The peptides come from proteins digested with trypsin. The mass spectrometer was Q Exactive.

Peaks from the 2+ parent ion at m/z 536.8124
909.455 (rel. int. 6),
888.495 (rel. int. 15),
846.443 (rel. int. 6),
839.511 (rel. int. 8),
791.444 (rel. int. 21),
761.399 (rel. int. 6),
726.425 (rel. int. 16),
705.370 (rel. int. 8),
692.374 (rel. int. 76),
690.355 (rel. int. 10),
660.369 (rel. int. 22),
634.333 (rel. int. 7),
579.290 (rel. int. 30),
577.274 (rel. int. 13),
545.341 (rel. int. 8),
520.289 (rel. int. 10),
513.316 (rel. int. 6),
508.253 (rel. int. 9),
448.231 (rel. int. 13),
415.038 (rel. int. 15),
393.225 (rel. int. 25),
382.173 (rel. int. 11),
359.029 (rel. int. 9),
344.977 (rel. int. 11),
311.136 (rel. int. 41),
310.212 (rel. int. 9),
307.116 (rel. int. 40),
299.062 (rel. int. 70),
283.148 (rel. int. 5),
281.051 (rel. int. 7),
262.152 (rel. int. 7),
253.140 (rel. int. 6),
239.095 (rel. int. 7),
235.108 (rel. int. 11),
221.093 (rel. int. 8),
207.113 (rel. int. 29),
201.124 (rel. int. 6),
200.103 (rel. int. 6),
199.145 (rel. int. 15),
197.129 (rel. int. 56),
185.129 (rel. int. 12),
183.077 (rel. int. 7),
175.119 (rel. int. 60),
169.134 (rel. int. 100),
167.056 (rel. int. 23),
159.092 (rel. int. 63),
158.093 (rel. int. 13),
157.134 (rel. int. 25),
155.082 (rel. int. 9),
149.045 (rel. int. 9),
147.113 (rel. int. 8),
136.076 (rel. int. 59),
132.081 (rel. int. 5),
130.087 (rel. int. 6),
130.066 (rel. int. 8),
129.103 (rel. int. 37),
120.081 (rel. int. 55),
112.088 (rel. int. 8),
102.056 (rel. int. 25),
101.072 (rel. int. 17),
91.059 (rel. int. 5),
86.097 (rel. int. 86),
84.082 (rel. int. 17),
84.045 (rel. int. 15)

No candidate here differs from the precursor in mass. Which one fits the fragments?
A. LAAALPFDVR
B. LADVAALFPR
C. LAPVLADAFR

C, sequence LAPVLADAFR.

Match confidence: 0.99
Fragment ions:
175.119	y(1)
393.225	y(3)
508.253	y(4)
579.290	y(5)
692.374	y(6)
791.444	y(7)
888.495	y(8)
185.129	b(2)
158.093	y(1)-NH3
157.134	a(2)
310.212	internal PVL
86.097	imm L/I
112.088	imm R-NH3
120.081	imm F